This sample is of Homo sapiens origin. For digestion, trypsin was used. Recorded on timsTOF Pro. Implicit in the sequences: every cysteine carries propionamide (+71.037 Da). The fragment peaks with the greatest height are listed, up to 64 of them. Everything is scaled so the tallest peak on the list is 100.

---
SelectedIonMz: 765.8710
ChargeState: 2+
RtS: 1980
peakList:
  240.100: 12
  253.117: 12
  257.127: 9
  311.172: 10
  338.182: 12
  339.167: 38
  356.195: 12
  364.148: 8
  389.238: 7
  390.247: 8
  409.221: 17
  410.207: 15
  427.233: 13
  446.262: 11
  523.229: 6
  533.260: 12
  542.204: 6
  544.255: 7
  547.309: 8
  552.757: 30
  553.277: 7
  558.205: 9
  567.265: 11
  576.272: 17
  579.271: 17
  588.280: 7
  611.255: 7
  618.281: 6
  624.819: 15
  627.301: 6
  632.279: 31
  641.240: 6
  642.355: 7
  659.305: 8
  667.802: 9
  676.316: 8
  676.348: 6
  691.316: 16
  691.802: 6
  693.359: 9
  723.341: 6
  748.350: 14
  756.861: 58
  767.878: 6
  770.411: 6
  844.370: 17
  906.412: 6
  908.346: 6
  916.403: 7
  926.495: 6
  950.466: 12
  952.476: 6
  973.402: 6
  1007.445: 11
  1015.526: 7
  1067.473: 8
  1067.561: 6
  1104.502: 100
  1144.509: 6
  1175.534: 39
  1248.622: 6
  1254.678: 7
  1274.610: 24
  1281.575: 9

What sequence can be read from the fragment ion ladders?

With a charge of 2+, the precursor at m/z 765.8710 amounts to 1529.727 Da as a neutral molecule.

y series | from C-terminus | start H2O + H+ (19.018):
y? 389.238: +370.220 = a gap that this step does not resolve
y? 446.262: +57.024 = G
y? 547.309: +101.047 = T
y? 676.348: +129.039 = E
y? 906.412: +230.064 = a mass that would fit D + D
y? 1007.445: +101.033 = T
y? 1104.502: +97.057 = P
y? 1175.534: +71.032 = A
y? 1274.610: +99.076 = V
Beyond the last y ion, up to the whole peptide (MH+): 256.12 = a mass that would fit Q + Q

b ions: N-terminus first, starting mass one proton (1.007):
b2 257.127: +256.120 = a mass that would fit Q + Q
b3 356.195: +99.068 = V
b4 427.233: +71.038 = A

These steps get as far as {256.120}VAPT{230.064}ETG{370.220}, leaving the gaps open.

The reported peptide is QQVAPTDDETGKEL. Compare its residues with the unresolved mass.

QQ weighs 256.117, for the gap of 256.120.
DD weighs 230.054, for the gap of 230.064.
KEL weighs 370.222, for the gap of 370.220.
The whole peptide comes to 1529.721 Da, against 1529.727 measured.

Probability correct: 99%
Annotated peaks: {"1104.502": "y10", "756.861": "precursor-18(2+)", "1175.534": "y11", "339.167": "b3-17", "552.757": "y10(2+)", "1274.610": "y12", "579.271": "y11-18(2+)", "409.221": "b4-18", "691.316": "b13-18(2+)", "410.207": "b4-17", "427.233": "b4", "240.100": "b2-17", "338.182": "b3-18", "356.195": "b3", "446.262": "y4", "1007.445": "y9", "257.127": "b2", "558.205": "internal-PTDDE", "547.309": "y5", "1067.473": "b10-18", "389.238": "y3", "588.280": "y11(2+)", "906.412": "y8", "676.348": "y6", "691.802": "b13-17(2+)", "723.341": "b7-17"}